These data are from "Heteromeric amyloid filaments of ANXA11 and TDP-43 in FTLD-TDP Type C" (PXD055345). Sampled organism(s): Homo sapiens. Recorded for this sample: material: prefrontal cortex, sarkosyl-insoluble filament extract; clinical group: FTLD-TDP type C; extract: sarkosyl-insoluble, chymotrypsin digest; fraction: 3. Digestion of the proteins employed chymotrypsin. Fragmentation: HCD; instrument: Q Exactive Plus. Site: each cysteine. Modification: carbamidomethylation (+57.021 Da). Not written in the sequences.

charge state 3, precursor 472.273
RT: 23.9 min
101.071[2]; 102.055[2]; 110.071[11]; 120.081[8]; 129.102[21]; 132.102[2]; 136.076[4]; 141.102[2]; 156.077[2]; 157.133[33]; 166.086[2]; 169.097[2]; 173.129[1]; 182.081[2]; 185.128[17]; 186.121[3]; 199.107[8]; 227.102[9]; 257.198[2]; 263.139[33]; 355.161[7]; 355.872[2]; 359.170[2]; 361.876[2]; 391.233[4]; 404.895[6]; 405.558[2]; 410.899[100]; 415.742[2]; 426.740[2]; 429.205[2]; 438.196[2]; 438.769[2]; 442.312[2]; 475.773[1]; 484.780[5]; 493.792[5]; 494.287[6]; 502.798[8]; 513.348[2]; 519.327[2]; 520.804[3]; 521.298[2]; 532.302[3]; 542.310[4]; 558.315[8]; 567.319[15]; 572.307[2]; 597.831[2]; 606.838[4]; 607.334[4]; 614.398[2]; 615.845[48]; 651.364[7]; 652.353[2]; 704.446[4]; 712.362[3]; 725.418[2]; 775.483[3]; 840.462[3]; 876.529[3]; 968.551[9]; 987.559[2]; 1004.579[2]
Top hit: LAPEQTAGKKKPF
Probability correct: 99%
Mods: none | Formula: C65H107N17O18 | Calculated mass: 1413.7980 Da | Cleavages seen: 11 of 12 | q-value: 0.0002 | From protein: Aminopeptidase B (RNPEP, Q9H4A4) | Residues: 153-165 | Taxon: Homo sapiens | Precursor neutral mass: 1413.797 Da | Residues whose order the peaks leave open: G8-K9
Labelled peaks: 101.071 Q immonium | 102.055 E immonium | 120.081 F immonium | 141.102 int AP-CO | 157.133 a2 | 166.086 y1 | 169.097 int AP | 185.128 b2 | 199.107 int PE-CO | 227.102 int PE | 257.198 int KK | 263.139 y2 | 355.161 int PEQ | 391.233 y3 | 410.899 y11+++ | 438.769 y8++ | 442.312 int GKKK | 493.792 y9-H2O++ | 494.287 y9-NH3++ | 502.798 y9++ | 519.327 y4 | 558.315 y10-H2O++ | 567.319 y10++ | 606.838 y11-H2O++ | 607.334 y11-NH3++ | 615.845 y11++ | 651.364 y12++ | 704.446 y6 | 775.483 y7 | 876.529 y8 | 987.559 y9-NH3 | 1004.579 y9